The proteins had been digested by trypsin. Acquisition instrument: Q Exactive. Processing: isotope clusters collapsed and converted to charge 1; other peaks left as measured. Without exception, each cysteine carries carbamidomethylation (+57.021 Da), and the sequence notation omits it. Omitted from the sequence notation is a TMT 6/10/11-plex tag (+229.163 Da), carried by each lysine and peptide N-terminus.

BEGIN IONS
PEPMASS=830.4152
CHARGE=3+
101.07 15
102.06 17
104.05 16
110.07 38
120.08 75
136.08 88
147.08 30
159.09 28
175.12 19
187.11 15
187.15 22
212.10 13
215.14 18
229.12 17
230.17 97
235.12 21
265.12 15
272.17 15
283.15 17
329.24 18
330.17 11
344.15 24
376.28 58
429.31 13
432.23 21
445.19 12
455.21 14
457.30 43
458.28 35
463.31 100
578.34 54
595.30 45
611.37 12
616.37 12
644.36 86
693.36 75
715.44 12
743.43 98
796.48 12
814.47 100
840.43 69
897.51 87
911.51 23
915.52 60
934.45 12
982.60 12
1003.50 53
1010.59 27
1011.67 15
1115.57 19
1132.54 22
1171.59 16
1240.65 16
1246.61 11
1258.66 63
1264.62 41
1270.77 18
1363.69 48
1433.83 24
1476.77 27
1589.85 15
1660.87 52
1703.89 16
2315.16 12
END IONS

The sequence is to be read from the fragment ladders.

The precursor ion at m/z 830.4152 carries charge 3+, so its neutral mass is 2488.224 Da.

y series, C-terminal end first, starting from the mass of water plus a proton (19.018):
y1 376.28: +357.26 = K(+229.16)
y2 463.31: +87.03 = S
y3 578.34: +115.03 = D
y4 693.36: +115.02 = D
y5 840.43: +147.07 = F
y6 1003.50: +163.07 = Y
y7 1132.54: +129.04 = E
Delta (MH+ - last y): 1356.69 = an open gap

Stepping through the b ions from the N-terminus, beginning from a proton (1.007):
b1 329.24: +328.23 = V with the terminal +229.16
b2 458.28: +129.04 = E
b3 644.36: +186.08 = W
b4 743.43: +99.07 = V
b5 814.47: +71.04 = A
b6 915.52: +101.05 = T
b 1258.66: +343.14 = an open gap

The complement of y 1132.54 lies 99.04 from b 1258.66: V

The steps fix VEWVAT[343.14 Da]VEYFDDSK, where a mass stands for residues that they leave open.

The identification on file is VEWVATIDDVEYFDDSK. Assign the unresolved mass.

- IDD: calculated 343.138, observed 343.14
Calculated mass 2488.242 Da; observed 2488.224 Da.

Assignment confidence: strong
Peak annotations: imm. E 102.06 | imm. F 120.08 | imm. Y 136.08 | imm. W 159.09 | internal TI-CO 187.15 | internal TI 215.14 | internal ID 229.12 | cleaved tag 230.17 | b_1 329.24 | internal TID 330.17 | internal IDD 344.15 | y_1 376.28 | internal TIDD 445.19 | b_2 458.28 | y_2 463.31 | y_3 578.34 | a_3 616.37 | b_3 644.36 | y_4 693.36 | a_4 715.44 | b_4 743.43 | b_5 814.47 | y_5 840.43 | b_6-H2O 897.51 | b_6 915.52 | y_6 1003.50 | b_7-H2O 1010.59 | y_7 1132.54 | b_9-H2O 1240.65 | b_9 1258.66